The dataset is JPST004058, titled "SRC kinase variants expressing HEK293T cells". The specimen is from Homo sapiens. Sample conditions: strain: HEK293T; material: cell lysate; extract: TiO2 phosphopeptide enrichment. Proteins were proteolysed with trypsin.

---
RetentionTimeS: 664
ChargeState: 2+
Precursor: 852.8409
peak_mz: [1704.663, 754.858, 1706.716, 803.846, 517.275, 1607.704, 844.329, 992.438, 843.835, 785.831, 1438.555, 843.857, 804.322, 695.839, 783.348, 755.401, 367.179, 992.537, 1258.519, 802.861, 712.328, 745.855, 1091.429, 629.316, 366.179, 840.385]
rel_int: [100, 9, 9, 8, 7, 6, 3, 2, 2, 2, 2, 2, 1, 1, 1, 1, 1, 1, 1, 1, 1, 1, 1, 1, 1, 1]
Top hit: HEVSASTQS(+79.97)T(+79.97)PASSR (good)
Mods: phosphorylation on S9 and phosphorylation on T10
Formula: C61H103N21O32P2
Mass error: +7.0 ppm
Intensity explained: 75%
Bonds covered: 5 of 14
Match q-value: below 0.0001
Organism: Homo sapiens
Observed mass: 1703.667 Da
Residues whose order the peaks leave open: H1-E2, S4-T7, S9-T10, P11-R15
Ion assignments: y5 (517.275), y13 (1438.555), b3 (366.179), b7 (712.328), b8 (840.385), b12-H3PO4 (1258.519), prec-H3PO4^2 (803.846), prec-H2O^2 (843.835), prec-NH3^2 (844.329), prec (1704.663)